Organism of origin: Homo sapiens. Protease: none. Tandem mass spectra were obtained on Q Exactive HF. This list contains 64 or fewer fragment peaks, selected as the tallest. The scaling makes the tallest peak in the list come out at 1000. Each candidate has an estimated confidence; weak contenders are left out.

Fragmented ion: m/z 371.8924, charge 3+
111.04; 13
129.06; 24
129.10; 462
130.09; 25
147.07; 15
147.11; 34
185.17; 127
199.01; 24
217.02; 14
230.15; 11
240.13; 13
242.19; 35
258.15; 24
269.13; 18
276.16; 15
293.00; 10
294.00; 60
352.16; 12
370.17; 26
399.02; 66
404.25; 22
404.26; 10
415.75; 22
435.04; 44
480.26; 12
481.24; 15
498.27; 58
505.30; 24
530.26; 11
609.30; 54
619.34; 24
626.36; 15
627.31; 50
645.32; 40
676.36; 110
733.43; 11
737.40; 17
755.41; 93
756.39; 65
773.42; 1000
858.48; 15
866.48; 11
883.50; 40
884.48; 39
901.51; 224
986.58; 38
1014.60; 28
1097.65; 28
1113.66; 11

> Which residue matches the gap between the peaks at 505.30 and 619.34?
They sit 114.04 apart, and that matches asparagine (N) (residue mass 114.04).

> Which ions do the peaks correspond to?
ion	m/z
y1 +K	147.11
y2 +E	276.16
y3 +K	404.25
y4 +T	505.30
y5 +N	619.34
y6 +G	676.36
y7 +P	773.42
y8 +K	901.51
y9 +I	1014.60
y1-H2O	129.10
y1-NH3	130.09
y2-H2O	258.15
y7-H2O	755.41
y7-NH3	756.39
y8-H2O	883.50
y8-NH3	884.48
a2	185.17
p	1113.66
int TK	230.15
int IK	242.19
int PGN	269.13
int PGNT	370.17
int PGNTK	498.27
int PGNTKE	627.31

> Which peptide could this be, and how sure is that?
VIKPGNTKEK
Confidence in the match: 0.99